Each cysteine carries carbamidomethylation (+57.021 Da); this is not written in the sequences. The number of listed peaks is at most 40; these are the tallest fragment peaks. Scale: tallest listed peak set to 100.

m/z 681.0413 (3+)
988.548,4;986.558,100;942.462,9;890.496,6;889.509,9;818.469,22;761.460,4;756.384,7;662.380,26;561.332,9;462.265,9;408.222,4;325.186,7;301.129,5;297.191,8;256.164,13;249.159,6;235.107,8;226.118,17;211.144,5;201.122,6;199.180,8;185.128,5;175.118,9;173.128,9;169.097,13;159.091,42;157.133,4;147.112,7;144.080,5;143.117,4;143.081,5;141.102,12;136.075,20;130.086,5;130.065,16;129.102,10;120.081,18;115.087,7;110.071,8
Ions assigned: 175.118 is y(1); 462.265 is y(4); 561.332 is y(5); 662.380 is y(6); 818.469 is y(8); 889.509 is y(9); 986.558 is y(10); 143.081 is b(2); 256.164 is b(3); 756.384 is b(8); 942.462 is b(9); 115.087 is a(2); 141.102 is internal-PA-CO; 157.133 is internal-AL-CO; 169.097 is internal-PA; 173.128 is internal-SL-CO; 185.128 is internal-AL; 201.122 is internal-SL; 211.144 is internal-LP; 226.118 is internal-PAG; 301.129 is internal-NW; 325.186 is internal-PAGV; 159.091 is W immonium
Proposed peptide: AALADSLNWLPAGVTVTSVR (secure, 99%)
Mods: none; Calculated monoisotopic mass: 2040.1004 Da

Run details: Enzyme used for proteolysis: trypsin. Instrument = Q Exactive. Charge deconvolution was applied to those fragments whose charge was readable.